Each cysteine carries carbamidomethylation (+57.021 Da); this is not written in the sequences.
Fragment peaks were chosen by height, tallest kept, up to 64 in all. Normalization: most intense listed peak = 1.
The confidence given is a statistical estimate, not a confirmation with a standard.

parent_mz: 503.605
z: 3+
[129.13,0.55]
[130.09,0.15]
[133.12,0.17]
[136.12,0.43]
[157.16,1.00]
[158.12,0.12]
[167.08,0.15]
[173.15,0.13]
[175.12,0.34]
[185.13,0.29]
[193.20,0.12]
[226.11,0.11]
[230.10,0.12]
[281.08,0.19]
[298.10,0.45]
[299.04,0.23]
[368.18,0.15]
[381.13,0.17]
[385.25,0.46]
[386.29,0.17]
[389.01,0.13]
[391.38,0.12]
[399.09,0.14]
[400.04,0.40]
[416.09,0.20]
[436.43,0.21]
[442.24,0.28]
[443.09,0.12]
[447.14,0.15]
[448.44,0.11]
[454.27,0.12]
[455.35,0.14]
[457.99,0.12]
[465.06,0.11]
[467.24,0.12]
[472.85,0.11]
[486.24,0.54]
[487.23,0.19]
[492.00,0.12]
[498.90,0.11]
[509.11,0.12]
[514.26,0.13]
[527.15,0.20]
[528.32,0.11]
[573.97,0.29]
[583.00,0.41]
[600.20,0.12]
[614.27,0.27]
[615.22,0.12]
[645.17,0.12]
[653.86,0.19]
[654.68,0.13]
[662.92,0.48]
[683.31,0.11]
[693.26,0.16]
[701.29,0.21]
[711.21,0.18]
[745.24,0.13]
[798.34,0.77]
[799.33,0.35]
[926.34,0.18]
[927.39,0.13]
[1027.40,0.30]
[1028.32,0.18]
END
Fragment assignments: y1 (175.12) | y3 (385.25) | y3(2+) (193.20) | y4 (486.24) | y5 (614.27) | y6 (701.29) | y7 (798.34) | y7(2+) (400.04) | y8 (926.34) | y9 (1027.40) | y9(2+) (514.26) | y10(3+) (389.01) | y11(2+) (662.92) | b2 (185.13) | b6 (711.21) | b8(2+) (448.44) | y3-NH3 (368.18) | b2-H2O (167.08) | a2 (157.16) | y10(2+) or b5 (583.00) | y3 isotope (386.29) | y4 isotope (487.23) | y5 isotope (615.22) | y7 isotope (799.33) | y8 isotope (927.39) | y9 isotope (1028.32)
Interpretation: AICHTQPSKTPLR
Match confidence: 99%
PTMs: only the fixed ones
Intensity explained: 54%
Bond coverage: 10 of 12
Precursor neutral mass: 1507.793 Da

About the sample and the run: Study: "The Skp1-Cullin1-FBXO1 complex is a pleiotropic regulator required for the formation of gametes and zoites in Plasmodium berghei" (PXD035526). Sampled organism(s): Plasmodium berghei anka. The sample: strain: ANKA; extract: anti-HA co-immunoprecipitation. Fragment masses are of low resolution, good to about 0.5 m/z.